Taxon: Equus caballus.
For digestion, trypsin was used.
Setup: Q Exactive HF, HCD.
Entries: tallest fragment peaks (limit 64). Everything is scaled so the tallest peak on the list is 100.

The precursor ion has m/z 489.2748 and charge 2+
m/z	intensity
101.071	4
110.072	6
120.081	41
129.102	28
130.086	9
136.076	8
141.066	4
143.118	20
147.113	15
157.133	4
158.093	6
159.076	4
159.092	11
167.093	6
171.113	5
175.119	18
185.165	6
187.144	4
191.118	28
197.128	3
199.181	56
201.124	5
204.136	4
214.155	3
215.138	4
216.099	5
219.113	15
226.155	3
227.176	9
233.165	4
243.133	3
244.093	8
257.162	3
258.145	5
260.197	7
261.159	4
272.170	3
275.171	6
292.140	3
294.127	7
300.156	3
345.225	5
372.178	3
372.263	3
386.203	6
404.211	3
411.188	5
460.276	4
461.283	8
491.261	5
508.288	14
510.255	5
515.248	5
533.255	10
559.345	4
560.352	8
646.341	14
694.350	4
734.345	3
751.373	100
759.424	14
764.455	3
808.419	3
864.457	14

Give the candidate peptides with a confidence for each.
LIGE[Carbamidomethyl]YGLR (confidence 90%)

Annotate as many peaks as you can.
136.076 is imm(Y); 158.093 is y1-NH3; 175.119 is y1; 199.181 is a2; 227.176 is b2; 345.225 is y3; 491.261 is y4-NH3; 508.288 is y4; 694.350 is y5; 734.345 is y6-NH3; 751.373 is y6; 864.457 is y7

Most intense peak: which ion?
Assignment for m/z 751.373: y6, i.e. the last 6 residues (GEYGLR), charge 1+.